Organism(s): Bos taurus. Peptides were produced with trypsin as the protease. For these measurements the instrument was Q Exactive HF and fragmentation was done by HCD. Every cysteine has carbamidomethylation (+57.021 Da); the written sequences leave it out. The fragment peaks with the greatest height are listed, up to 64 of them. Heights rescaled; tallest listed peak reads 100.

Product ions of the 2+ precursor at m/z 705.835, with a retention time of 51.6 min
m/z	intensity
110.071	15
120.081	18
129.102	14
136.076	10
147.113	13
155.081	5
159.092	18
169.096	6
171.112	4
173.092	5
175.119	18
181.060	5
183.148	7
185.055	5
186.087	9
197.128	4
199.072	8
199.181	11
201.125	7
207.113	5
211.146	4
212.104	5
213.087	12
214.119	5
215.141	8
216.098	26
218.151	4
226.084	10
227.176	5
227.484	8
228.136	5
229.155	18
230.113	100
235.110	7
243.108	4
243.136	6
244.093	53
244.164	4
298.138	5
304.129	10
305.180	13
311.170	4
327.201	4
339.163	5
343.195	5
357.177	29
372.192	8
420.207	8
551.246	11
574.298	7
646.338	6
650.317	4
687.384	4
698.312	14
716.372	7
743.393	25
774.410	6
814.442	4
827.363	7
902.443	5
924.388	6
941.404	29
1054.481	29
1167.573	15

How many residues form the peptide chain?
Its length is 12 residues.

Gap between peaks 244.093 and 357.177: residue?
Observed 113.084, residue mass 113.084, matched to leucine or isoleucine (L/I).

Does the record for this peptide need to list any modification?
No, nothing to report.

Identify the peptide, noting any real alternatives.
NELLNEFMDSAK (almost certain)

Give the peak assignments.
y1+ = 147.113, y2+ = 218.151, y3+ = 305.180, y4+ = 420.207, y5+ = 551.246, y6+ = 698.312, y7+ = 827.363, y8+ = 941.404, y9+ = 1054.481, y10+ = 1167.573, b2+ = 244.093, b3+ = 357.177, y1-H2O+ = 129.102, y2-NH3+ = 201.125, y8-NH3+ = 924.388, b2-H2O+ = 226.084, b3-H2O+ = 339.163, a2+ = 216.098, internal LL-CO = 199.181, internal EL-CO = 215.141, internal LL = 227.176, internal LN = 228.136, internal EL = 243.136, immonium F = 120.081

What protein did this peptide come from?
Small ribosomal subunit protein mS39 (PTCD3, Q2KI62), residues 611 to 622.